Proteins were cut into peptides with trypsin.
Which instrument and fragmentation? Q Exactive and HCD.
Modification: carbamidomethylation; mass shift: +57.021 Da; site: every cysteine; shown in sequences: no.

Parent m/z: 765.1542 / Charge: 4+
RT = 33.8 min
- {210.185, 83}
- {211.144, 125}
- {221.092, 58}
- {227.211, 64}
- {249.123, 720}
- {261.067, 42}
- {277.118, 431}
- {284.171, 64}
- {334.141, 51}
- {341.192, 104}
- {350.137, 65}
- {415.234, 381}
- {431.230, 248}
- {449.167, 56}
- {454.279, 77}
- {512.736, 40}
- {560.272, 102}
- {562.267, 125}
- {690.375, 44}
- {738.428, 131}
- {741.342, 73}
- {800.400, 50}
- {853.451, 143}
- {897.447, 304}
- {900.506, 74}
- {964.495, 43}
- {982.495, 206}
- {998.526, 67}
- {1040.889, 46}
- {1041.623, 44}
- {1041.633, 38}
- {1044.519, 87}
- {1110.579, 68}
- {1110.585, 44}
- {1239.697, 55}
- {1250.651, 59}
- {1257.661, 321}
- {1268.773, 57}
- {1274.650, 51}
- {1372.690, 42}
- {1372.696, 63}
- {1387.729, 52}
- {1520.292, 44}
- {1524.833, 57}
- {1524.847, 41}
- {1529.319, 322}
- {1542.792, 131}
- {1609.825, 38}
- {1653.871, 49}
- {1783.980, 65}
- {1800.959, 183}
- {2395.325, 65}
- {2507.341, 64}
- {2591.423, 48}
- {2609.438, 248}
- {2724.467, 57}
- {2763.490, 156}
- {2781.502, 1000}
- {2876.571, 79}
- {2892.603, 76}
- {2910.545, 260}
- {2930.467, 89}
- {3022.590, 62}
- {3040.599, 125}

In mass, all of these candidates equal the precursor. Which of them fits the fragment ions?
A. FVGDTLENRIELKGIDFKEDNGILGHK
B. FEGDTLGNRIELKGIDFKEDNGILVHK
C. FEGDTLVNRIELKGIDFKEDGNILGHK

Option: C; peptide: FEGDTLVNRIELKGIDFKEDGNILGHK.

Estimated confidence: 0.99
Labelled peaks: {"284.17": "y2", "341.19": "y3", "454.28": "y4", "738.43": "y7", "853.45": "y8", "982.50": "y9", "1110.59": "y10", "1257.66": "y11", "1372.69": "y12", "1542.79": "y14", "1783.98": "y16", "2395.33": "y21", "2609.44": "y23", "2724.47": "y24", "2781.50": "y25", "2910.55": "y26", "277.12": "b2", "334.14": "b3", "449.17": "b4", "1274.65": "b11", "1387.73": "b12", "1800.96": "b16", "964.50": "y9-18", "1653.87": "y15-17", "2591.42": "y23-18", "2763.49": "y25-18", "249.12": "a2"}